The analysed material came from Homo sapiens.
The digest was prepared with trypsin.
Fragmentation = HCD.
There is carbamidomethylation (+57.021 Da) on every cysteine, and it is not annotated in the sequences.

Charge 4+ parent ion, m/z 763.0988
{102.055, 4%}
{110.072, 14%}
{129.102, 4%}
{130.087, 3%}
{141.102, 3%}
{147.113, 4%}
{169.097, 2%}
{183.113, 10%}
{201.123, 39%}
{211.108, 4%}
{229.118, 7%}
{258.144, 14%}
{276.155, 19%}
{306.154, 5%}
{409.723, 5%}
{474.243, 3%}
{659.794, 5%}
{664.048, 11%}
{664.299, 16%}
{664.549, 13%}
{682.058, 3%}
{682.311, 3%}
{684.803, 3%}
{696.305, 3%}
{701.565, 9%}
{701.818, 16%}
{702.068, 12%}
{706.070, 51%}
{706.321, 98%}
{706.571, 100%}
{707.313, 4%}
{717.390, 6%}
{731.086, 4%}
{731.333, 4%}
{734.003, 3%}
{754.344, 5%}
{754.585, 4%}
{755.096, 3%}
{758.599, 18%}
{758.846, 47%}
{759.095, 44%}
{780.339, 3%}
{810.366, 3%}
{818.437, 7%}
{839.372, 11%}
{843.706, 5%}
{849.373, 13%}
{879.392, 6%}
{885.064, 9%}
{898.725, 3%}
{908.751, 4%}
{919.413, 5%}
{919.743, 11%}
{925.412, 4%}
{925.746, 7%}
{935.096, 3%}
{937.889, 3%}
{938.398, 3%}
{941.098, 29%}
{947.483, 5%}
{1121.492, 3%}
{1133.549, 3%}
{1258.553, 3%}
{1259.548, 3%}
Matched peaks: 102.055 = a_1, 110.072 = immonium H, 129.102 = y_1-H2O, 130.087 = y_1-NH3, 147.113 = y_1, 201.123 = a_2, 211.108 = b_2-H2O, 229.118 = b_2, 258.144 = y_2-H2O, 276.155 = y_2, 306.154 = int(PAH), 409.723 = y_7^2, 474.243 = y_8^2, 706.070 = y_25^4, 706.321 = y_25^4 13C, 706.571 = y_25^4 13C2, 717.390 = y_6, 758.599 = parent-H2O^4, 758.846 = parent-NH3^4, 759.095 = parent-NH3^4 13C, 810.366 = y_21^3, 818.437 = y_7, 839.372 = y_22^3, 885.064 = y_23^3, 925.412 = b_25^3, 925.746 = b_25^3 13C, 941.098 = y_25^3, 947.483 = y_8, 1133.549 = y_10, 1258.553 = y_22^2
Possible sequences: {"EVPAHSTEVGRDHNEEEGEETGLRDEK": "90%"}
Calculated mass: 3048.3657 Da | Precursor mass error: +0.1 ppm | Taxon: Homo sapiens | Order not fixed by the main ion series: E1-V2, P3-A4, T7-E17, G18-E19, G22-D25